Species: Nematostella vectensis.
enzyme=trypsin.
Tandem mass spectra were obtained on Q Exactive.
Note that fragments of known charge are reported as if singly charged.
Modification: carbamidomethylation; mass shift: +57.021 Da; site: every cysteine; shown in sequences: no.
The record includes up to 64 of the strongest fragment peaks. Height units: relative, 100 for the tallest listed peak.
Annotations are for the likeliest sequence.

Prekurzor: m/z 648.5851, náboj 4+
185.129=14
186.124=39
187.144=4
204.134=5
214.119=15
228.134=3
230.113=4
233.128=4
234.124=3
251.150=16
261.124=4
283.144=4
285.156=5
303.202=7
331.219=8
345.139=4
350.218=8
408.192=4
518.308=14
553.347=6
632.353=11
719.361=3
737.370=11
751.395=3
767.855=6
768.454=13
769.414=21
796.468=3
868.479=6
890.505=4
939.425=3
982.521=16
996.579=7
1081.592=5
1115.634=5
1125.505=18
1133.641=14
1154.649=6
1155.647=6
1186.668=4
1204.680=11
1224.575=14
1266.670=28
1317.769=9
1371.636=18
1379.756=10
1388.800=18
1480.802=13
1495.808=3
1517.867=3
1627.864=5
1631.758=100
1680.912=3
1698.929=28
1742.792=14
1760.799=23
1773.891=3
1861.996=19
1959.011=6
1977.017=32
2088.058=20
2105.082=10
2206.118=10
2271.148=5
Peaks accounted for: 204.134 y2, 303.202 y3, 553.347 y5, 796.468 y7, 996.579 y9, 1133.641 y10, 1204.680 y11, 1317.769 y12, 1388.800 y13, 1698.929 y15, 1861.996 y16, 1977.017 y17, 2105.082 y18, 2206.118 y19, 214.119 b2, 285.156 b3, 1115.634 y10-H2O, 1186.668 y11-H2O, 1517.867 y14-H2O, 1680.912 y15-H2O, 1959.011 y17-H2O, 2088.058 y18-NH3, 186.124 a2, 345.139 TQD internal, 350.218 HLV internal
Best candidate: NVATTQDYYFALAHTVKDHLVGK
ID confidence: 99%
Mods: none; Elemental formula: C118H179N31O35; Calculated monoisotopic mass: 2590.3180 Da; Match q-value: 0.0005; Protein: Alpha-1,4 glucan phosphorylase (NEMVEDRAFT_v1g246875, A7SR65); Position in protein: 46-68